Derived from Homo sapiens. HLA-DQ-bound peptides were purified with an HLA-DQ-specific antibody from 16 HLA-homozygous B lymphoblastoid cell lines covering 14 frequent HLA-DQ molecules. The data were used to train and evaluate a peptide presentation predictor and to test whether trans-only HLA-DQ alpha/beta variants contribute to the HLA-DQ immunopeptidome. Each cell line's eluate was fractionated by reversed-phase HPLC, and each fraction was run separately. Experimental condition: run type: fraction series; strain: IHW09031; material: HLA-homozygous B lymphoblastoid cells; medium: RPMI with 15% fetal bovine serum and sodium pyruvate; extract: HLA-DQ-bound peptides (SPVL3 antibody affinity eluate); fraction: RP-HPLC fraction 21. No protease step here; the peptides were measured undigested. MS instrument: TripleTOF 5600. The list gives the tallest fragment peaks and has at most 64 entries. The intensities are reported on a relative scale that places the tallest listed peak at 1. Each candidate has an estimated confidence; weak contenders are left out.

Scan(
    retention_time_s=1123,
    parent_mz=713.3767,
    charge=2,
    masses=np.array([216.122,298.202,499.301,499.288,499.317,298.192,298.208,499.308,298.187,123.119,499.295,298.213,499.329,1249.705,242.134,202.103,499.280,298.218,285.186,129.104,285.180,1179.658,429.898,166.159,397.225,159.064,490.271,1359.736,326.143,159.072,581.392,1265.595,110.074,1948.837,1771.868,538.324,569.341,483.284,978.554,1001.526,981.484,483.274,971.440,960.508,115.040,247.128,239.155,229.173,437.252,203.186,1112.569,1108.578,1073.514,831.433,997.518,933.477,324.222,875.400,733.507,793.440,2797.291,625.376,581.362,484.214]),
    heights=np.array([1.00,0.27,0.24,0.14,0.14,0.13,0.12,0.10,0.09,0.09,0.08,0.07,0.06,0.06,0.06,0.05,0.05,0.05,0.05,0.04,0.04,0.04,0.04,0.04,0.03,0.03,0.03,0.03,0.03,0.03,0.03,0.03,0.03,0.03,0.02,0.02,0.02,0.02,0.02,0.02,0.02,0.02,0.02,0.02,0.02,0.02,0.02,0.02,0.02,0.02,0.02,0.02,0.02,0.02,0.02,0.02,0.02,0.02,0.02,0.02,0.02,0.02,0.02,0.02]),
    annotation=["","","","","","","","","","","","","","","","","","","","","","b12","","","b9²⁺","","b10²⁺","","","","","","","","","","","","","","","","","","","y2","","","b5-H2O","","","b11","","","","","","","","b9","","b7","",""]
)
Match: TPGKAAVPAWEAVE (90%)
Molecular formula: C65H100N16O20
Theoretical neutral mass: 1424.7300 Da
Intensity explained: 5%
Cleavages seen: 5 of 13
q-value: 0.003
Source protein: Epididymis-specific alpha-mannosidase (MAN2B2, Q9Y2E5)
Position in protein: 638-651
Taxon: Homo sapiens
Measured neutral mass: 1424.739 Da